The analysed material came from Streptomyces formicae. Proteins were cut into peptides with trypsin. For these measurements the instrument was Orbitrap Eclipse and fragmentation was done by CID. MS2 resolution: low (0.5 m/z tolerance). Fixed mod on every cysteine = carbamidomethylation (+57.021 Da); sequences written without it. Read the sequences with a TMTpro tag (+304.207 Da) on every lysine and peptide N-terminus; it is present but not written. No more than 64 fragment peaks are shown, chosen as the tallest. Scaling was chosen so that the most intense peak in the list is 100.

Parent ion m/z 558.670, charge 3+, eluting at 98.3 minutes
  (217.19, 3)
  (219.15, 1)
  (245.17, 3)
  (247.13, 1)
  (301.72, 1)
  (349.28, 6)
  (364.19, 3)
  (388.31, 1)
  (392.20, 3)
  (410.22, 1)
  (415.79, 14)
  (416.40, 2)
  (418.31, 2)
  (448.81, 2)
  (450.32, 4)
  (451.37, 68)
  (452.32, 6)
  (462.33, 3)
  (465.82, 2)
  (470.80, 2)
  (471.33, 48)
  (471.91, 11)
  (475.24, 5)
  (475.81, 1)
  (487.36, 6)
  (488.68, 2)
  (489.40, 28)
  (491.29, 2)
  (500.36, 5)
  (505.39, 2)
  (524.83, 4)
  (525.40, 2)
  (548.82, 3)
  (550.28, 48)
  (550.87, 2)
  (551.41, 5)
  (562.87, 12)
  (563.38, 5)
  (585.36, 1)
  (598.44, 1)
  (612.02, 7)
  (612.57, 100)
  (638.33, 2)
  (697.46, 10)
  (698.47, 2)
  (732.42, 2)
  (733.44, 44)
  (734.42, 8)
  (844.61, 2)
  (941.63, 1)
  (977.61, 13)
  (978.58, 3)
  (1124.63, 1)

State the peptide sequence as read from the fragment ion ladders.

Neutral mass 1672.988 Da (precursor m/z 558.670, 3+).

Reading from the C-terminal end, the y series starts at water plus a proton (19.018):
y1 451.37: +432.35 = K(+304.21)
y2 550.28: +98.91 = V
y3 697.46: +147.18 = F
y4 844.61: +147.15 = F
y5 941.63: +97.02 = P
Intact peptide (MH+) less the final y ion: 732.37 = a gap, not read here

b ladder from the N-terminus, baseline proton = 1.007:
b1 418.31: +417.30 = L/I with the terminal +304.21
b2 505.39: +87.08 = S
b4 733.44: +228.05 = a mass that would fit D + L/I, or E + V, or M + P, or N + N
b6 977.61: +244.17 = a mass that would fit D + E, or F + P, or L/I + M, or M(+15.99) + P
b7 1124.63: +147.02 = F
Beyond the last b ion, up to the whole peptide (MH+, less water): 531.35 = a mass that would fit K(+304.21) + V

From these steps alone: LS[228.05]PFFVK. Leu and Ile weigh the same, so both are written L.

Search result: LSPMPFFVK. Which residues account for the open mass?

228.05: PM, 228.093 by calculation
Total: 1672.987 Da calculated, 1672.988 Da from the precursor.

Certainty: 99%
Peaks accounted for:
612.57,b8++
451.37,y1+
471.33,y5++
550.28,y2+
733.44,b4+
489.40,b6++
415.79,b5++
977.61,b6+
562.87,b7++
697.46,y3+
734.42,b4+ 13C
349.28,y3++
487.36,b2-H2O+
452.32,y1+ 13C
978.58,b6+ 13C
462.33,y5-H2O++
418.31,b1+
844.61,y4+
698.47,y3+ 13C
505.39,b2+
1124.63,b7+
941.63,y5+